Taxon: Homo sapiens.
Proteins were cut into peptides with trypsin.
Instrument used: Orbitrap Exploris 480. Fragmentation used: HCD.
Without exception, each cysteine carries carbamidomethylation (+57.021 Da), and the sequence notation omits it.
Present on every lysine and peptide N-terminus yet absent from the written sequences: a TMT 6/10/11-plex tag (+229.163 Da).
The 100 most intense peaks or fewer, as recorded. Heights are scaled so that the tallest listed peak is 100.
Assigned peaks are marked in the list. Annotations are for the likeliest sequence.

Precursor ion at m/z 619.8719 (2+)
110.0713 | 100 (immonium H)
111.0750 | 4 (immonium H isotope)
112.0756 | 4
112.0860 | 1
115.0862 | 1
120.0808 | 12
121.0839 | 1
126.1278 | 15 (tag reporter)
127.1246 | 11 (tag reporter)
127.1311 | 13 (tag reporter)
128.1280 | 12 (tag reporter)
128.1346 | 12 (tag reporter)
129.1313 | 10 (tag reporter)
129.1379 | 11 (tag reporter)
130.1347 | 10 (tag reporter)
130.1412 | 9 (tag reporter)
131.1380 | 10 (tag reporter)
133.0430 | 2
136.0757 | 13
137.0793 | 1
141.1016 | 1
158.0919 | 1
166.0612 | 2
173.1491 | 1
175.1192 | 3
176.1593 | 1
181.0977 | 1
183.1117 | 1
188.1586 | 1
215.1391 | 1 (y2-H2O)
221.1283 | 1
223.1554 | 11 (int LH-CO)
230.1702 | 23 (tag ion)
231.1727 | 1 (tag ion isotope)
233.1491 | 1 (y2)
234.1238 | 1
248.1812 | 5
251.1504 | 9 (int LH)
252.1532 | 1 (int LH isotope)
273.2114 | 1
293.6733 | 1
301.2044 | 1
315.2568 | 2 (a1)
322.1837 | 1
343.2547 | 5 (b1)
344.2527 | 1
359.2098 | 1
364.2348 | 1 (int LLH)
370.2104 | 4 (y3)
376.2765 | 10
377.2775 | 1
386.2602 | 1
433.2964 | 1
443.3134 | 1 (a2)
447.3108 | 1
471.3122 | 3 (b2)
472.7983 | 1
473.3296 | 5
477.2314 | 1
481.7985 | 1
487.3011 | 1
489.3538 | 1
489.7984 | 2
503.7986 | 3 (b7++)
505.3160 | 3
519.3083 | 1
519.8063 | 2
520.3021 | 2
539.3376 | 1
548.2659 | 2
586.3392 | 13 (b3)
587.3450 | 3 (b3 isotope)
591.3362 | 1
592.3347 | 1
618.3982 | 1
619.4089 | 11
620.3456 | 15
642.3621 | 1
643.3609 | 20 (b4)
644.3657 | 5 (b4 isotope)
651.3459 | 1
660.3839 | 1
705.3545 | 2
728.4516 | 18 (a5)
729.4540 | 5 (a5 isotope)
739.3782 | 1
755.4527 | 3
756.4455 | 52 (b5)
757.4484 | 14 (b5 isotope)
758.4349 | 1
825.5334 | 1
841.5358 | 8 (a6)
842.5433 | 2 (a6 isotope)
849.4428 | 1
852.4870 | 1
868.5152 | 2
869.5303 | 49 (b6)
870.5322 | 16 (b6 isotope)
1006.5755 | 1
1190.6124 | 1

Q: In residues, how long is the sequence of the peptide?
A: 9 residues long.

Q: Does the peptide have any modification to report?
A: No modification to report.

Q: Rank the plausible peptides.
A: LQDGLLHIT
Confidence: 0.98

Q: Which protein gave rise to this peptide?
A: Metalloproteinase inhibitor 1 (TIMP1, P01033), residues 112 to 120.

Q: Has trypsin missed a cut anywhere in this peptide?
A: Count: 0.